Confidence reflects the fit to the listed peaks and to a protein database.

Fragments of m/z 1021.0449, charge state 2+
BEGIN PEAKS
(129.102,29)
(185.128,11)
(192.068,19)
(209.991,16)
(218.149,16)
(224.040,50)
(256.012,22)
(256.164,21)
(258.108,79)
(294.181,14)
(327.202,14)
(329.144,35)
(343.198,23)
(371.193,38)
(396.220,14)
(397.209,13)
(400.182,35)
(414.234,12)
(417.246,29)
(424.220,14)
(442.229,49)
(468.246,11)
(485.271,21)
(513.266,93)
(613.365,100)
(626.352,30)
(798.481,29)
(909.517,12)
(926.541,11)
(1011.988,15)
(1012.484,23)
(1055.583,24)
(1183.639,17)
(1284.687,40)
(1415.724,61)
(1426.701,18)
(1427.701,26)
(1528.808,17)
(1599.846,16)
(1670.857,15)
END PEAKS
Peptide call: ADAIAAIMTQEQGKPVAQAK (99%)
Mods: none
Chemical formula: C87H149N25O29S
Calculated monoisotopic mass: 2040.0674 Da
Explained intensity: 72%
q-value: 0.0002
Fragment annotation:
BEGIN PEAKS
(129.102,29) y1-18
(185.128,11) internal AI
(192.068,19) ?
(209.991,16) ?
(218.149,16) y2
(224.040,50) ?
(256.012,22) ?
(256.164,21) internal AIA
(258.108,79) b3
(294.181,14) ?
(327.202,14) internal AIAA
(329.144,35) ?
(343.198,23) a4
(371.193,38) b4
(396.220,14) internal PVAQ
(397.209,13) ?
(400.182,35) ?
(414.234,12) a5
(417.246,29) y4
(424.220,14) b5-18
(442.229,49) b5
(468.246,11) ?
(485.271,21) a6
(513.266,93) b6
(613.365,100) y6
(626.352,30) b7
(798.481,29) y8
(909.517,12) y9-17
(926.541,11) y9
(1011.988,15) ?
(1012.484,23) ?
(1055.583,24) y10
(1183.639,17) y11
(1284.687,40) y12
(1415.724,61) y13
(1426.701,18) ?
(1427.701,26) ?
(1528.808,17) y14
(1599.846,16) y15
(1670.857,15) ?
END PEAKS

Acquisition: Digestion enzyme: trypsin. MS/MS acquired on Q Exactive HF.